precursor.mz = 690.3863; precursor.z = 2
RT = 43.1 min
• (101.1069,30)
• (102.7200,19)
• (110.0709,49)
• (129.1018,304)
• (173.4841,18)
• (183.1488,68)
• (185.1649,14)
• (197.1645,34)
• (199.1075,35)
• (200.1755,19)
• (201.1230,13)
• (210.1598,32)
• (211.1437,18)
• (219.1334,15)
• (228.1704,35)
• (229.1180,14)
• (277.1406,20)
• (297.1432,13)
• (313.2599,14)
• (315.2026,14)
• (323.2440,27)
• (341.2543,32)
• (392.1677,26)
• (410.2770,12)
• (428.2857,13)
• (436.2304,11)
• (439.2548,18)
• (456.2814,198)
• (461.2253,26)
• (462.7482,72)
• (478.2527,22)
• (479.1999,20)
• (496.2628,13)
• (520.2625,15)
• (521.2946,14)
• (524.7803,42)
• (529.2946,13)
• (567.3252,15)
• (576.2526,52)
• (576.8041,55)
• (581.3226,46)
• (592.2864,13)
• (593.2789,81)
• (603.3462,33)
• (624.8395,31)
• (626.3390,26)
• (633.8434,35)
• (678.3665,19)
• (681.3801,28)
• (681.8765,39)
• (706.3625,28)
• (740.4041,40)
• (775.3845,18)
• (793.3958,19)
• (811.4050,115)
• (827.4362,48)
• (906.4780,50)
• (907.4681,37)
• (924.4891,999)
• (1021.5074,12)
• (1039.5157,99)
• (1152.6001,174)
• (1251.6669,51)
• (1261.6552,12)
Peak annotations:
mz,ion
219.1334,y2+ +SL
603.3462,y5+ +RDI
740.4041,y6+ +H
827.4362,y7+ +S
924.4891,y8+ +P
462.7482,y8++
1039.5157,y9+ +D
520.2625,y9++
1152.6001,y10+ +L
576.8041,y10++
1251.6669,y11+ +V
626.3390,y11++
228.1704,b2+ +KV
341.2543,b3+ +L
456.2814,b4+ +D
524.7803,b9++
581.3226,b10++ +I
624.8395,b11++ +S
201.1230,y2-H2O+
906.4780,y8-H2O+
907.4681,y8-NH3+
1021.5074,y9-H2O+
210.1598,b2-H2O+
211.1437,b2-NH3+
323.2440,b3-H2O+
439.2548,b4-NH3+
101.1069,a1+
200.1755,a2+
313.2599,a3+
428.2857,a4+
681.3801,prec-H2O++
681.8765,prec-NH3++
229.1180,int(LD)
478.2527,int(PSHR)
593.2789,int(PSHRD)
706.3625,int(PSHRDI)
110.0709,imm(H)
Call: KVLDPSHRDISL
ID confidence: confident, 99%
Bond coverage: 10 of 11; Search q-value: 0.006; Protein: Tyrosine-protein kinase JAK1 (JAK1, P23458); Precursor neutral mass: 1378.758 Da

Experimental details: This sample is of Homo sapiens origin. Sample conditions: run type: fraction series; strain: SK-N-MC expressing HLA-A*02:01; material: cells; health: Ewing sarcoma; treatment: interferon gamma; dose: 100 IU/mL; time: 24 h; extract: HLA class I peptides (bb7.2 immunoprecipitation); fraction: 7. Enzyme: none (no digestion step). Precursors were fragmented using HCD; instrument: Orbitrap Fusion.